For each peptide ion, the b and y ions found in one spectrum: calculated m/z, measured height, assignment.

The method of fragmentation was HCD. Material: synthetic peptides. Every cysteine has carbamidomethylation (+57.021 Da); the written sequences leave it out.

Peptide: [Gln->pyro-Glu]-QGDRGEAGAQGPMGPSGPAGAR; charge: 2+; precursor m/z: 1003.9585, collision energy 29
#1 175.119,21 y_1+
#2 246.156,2 y_2+
#3 303.178,5 y_3+
#4 440.189,11 b_4+
#5 471.267,6 y_5+
#6 528.289,11 y_6+
#7 626.253,20 b_6+
#8 697.290,6 b_7+
#9 712.374,16 y_8+
#10 754.311,3 b_8+
#11 769.395,19 y_9+
#12 825.349,8 b_9+
#13 862.418,100 y_19++
#14 919.932,9 y_20++
#15 953.407,18 b_10+
#16 997.488,18 y_11+
#17 1010.429,15 b_11+
#18 1054.510,28 y_12+
#19 1238.522,9 b_13+
#20 1295.543,14 b_14+
#21 1310.627,11 y_15+
#22 1381.664,18 y_16+
#23 1479.628,7 b_16+
#24 1536.650,8 b_17+
#25 1567.728,7 y_18+
#26 1832.798,4 b_21+

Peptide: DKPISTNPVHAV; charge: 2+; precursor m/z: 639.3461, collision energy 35
#1 118.086,1 y_1+
#2 189.123,6 y_2+
#3 244.129,31 b_2+
#4 326.182,100 y_3+
#5 341.182,4 b_3+
#6 378.698,2 b_7++
#7 425.251,3 y_4+
#8 427.224,2 b_8++
#9 454.266,5 b_4+
#10 517.785,44 y_10++
#11 522.303,59 y_5+
#12 545.288,8 b_10++
#13 580.807,2 b_11++
#14 581.833,3 y_11++
#15 642.346,2 b_6+
#16 737.394,13 y_7+
#17 756.389,13 b_7+
#18 824.426,80 y_8+
#19 853.441,2 b_8+
#20 937.510,22 y_9+
#21 952.510,14 b_9+
#22 1034.563,76 y_10+

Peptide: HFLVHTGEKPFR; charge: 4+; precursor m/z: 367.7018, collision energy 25
#1 175.119,14 y_1+
#2 210.124,60 y_3++
#3 274.171,3 y_4++
#4 285.135,24 b_2+
#5 317.677,16 b_5++
#6 322.187,33 y_2+
#7 324.507,13 y_8+++
#8 357.530,1 y_9+++
#9 367.203,24 y_6++
#10 368.200,64 b_6++
#11 382.873,3 b_10+++
#12 395.224,3 y_10+++
#13 396.711,9 b_7++
#14 398.219,23 b_3+
#15 417.727,52 y_7++
#16 419.240,100 y_3+
#17 431.896,1 b_11+++
#18 444.247,5 y_11+++
#19 461.233,20 b_8++
#20 486.257,17 y_8++
#21 497.287,39 b_4+
#22 525.280,8 b_9++
#23 535.791,12 y_9++
#24 547.335,8 y_4+
#25 592.333,5 y_10++
#26 634.346,4 b_5+
#27 676.378,3 y_5+
#28 733.399,5 y_6+
#29 834.447,5 y_7+
#30 921.458,1 b_8+

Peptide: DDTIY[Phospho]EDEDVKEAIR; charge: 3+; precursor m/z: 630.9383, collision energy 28
#1 175.119,4 y_1+
#2 231.061,12 b_2+
#3 288.203,2 y_2+
#4 332.109,9 b_3+
#5 358.227,12 y_6++
#6 359.240,3 y_3+
#7 480.261,7 y_8++
#8 488.283,8 y_4+
#9 537.775,8 y_9++
#10 602.296,17 y_10++
#11 616.378,10 y_5+
#12 715.446,6 y_6+
#13 723.811,100 y_11++
#14 780.353,38 y_12++
#15 830.473,7 y_7+
#16 830.877,17 y_13++
#17 1074.543,2 y_9+